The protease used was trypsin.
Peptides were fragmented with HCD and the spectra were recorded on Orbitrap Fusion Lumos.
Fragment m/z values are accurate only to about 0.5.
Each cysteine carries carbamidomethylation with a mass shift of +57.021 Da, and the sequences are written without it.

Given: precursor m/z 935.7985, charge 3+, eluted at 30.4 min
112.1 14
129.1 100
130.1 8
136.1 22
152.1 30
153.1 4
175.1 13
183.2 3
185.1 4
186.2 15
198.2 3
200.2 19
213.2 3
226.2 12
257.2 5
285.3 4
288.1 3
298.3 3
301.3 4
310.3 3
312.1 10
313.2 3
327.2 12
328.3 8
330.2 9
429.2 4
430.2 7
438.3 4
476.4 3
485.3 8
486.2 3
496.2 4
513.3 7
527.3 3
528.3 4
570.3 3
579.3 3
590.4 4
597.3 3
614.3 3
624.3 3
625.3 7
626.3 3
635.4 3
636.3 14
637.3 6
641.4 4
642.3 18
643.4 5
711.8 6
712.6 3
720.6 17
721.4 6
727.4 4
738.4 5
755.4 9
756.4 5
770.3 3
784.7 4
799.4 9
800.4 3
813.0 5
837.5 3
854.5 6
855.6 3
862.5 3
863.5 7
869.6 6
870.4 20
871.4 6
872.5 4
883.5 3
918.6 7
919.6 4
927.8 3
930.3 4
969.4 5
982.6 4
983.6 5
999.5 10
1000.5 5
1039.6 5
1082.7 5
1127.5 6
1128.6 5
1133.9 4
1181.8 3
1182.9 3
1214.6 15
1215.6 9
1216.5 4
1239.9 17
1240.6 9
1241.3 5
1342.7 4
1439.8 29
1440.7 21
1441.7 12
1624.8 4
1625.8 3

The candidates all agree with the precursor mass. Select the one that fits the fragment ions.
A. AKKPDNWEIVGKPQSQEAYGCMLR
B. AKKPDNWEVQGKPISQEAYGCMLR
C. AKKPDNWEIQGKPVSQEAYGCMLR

Select A (AKKPDNWEIVGKPQSQEAYGCMLR). For the b and y ions, the match counts are 28 for A, 21 for B and 22 for C.

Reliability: 0.99
Assignments:
136.1: imm Y
175.1: y1
183.2: b2-NH3
200.2: b2
213.2: b4²⁺
485.3: b8²⁺
579.3: y4
636.3: y5
637.3: y5 iso1
720.6: y12²⁺
799.4: y6
800.4: y6 iso1
813.0: y14²⁺
862.5: y15²⁺
870.4: y7
871.4: y7 iso1
983.6: y17²⁺
999.5: y8
1000.5: y8 iso1
1082.7: b9
1127.5: y9
1128.6: y9 iso1
1181.8: b10
1214.6: y10
1215.6: y10 iso1
1239.9: y21²⁺
1342.7: y11
1439.8: y12
1440.7: y12 iso1
1624.8: y14
1625.8: y14 iso1